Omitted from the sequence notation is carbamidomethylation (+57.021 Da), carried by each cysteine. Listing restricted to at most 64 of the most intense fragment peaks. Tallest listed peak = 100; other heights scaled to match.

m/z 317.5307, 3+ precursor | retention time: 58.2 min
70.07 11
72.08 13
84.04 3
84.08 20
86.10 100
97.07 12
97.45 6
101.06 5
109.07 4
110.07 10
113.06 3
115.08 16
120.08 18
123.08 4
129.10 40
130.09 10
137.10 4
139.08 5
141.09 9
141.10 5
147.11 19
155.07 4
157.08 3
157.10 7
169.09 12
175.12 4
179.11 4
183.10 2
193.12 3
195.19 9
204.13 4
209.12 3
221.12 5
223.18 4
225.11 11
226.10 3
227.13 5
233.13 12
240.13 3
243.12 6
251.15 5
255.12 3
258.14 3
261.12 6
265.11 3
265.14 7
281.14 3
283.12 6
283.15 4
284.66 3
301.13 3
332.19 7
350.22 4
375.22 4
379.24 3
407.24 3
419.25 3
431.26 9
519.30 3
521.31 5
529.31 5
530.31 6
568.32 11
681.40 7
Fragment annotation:
| m/z | ion |
|---|---|
| 147.11 | y1 +K |
| 332.19 | y3 +GQ |
| 431.26 | y4 +V |
| 568.32 | y5 +H |
| 284.66 | y5++ |
| 681.40 | y6 +L |
| 419.25 | y8++ +GV |
| 129.10 | y1-H2O |
| 130.09 | y1-NH3 |
| 258.14 | y2-NH3 |
| 350.22 | internal VLH |
| 407.24 | internal GVLH |
| 72.08 | imm V |
| 84.04 | imm Q-NH3 |
| 84.08 | imm K-NH3 |
| 86.10 | imm L/I |
| 110.07 | imm H |
Plausible peptides: {"LGVLHVGQK": 0.99}
PTMs: none
Calculated monoisotopic mass: 949.5709 Da
Error: -0.7 ppm
Share of listed intensity explained: 50%
Cleavages seen: 6 of 8
Species: Mus musculus
Residues whose order the peaks leave open: G2-V3, G7-Q8

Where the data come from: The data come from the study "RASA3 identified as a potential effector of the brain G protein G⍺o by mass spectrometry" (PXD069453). The sample material stems from Mus musculus. Conditions of this sample: material: whole brain lysate immunoprecipitate; treatment: anti-Gαo IP, GTPγS; dose: 100 µM nucleotide; extract: gel plug in-gel tryptic digest. The digesting enzyme was trypsin. Mass spectrometer Q Exactive Plus, fragmentation HCD.